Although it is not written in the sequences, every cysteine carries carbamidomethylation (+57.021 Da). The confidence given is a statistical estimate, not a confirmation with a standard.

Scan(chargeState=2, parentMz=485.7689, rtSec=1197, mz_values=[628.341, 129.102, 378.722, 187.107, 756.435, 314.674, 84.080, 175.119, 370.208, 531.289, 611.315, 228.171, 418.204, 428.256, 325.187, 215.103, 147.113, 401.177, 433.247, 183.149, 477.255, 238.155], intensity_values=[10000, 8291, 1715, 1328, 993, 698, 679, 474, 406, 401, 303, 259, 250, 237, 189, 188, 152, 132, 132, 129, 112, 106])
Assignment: DVKPINER, confident
PTMs: none | Elemental formula: C41H71N13O14 | Error: -1.1 ppm | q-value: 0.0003 | Measured neutral mass: 969.523 Da | Residues whose order the peaks leave open: N6-E7
Peak identities: 175.12 = y1, 418.20 = y3, 531.29 = y4, 628.34 = y5, 314.67 = y5^2, 756.44 = y6, 378.72 = y6^2, 428.26 = y7^2, 215.10 = b2, 401.18 = y3-17, 611.32 = y5-17, 370.21 = y6-17^2, 325.19 = b3-18, 187.11 = a2, 477.26 = precursor-17^2, 228.17 = internal-VK, 84.08 = K-17 immonium

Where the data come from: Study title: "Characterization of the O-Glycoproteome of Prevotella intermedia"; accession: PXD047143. The sample under study is from Prevotella intermedia ATCC 25611 = DSM 20706. The sample: strain: ATCC 25611. The proteins underwent trypsin digestion. The mass spectrometer used for acquisition was Orbitrap Fusion Lumos.